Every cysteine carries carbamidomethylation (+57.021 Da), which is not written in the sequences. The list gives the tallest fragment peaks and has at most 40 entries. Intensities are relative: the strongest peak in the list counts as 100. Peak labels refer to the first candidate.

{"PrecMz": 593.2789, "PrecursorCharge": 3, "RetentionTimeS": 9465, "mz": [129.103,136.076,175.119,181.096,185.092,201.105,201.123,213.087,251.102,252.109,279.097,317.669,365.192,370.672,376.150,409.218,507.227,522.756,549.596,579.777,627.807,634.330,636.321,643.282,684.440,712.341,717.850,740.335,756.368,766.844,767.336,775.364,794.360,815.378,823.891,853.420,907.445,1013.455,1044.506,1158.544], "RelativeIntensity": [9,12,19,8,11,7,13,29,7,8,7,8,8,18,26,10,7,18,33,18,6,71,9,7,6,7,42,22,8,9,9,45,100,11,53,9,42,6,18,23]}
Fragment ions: Y immonium = 136.076, y1 = 175.119, internal PD-CO = 185.092, a2 = 201.105, internal PD = 213.087, internal DY-CO = 251.102, internal NH = 252.109, internal DY = 279.097, y5++ = 317.669, internal INH = 365.192, internal PDY = 376.150, y3 = 409.218, y8++ = 522.756, y13+++ = 549.596, y9++ = 579.777, y10-NH3++ = 627.807, y5 = 634.330, y10++ = 636.321, y11++ = 717.850, internal PDYINH = 740.335, y12-NH3++ = 766.844, y12++ = 775.364, y6 = 794.360, y13-NH3++ = 815.378, y13++ = 823.891, y7 = 907.445, y8 = 1044.506, y9 = 1158.544
Assignment: MPDYINHICPQFSR, confident, 99%
Modifications: only the fixed ones; Calculated monoisotopic mass: 1776.8076 Da; Error: +4.1 ppm; Matched intensity: 86%; Precursor neutral mass: 1776.815 Da

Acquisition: The sample: organism: Synechococcus; treatment: cyanophage infection. Digestion: trypsin. Fragment spectra were generated by HCD and measured on Q Exactive.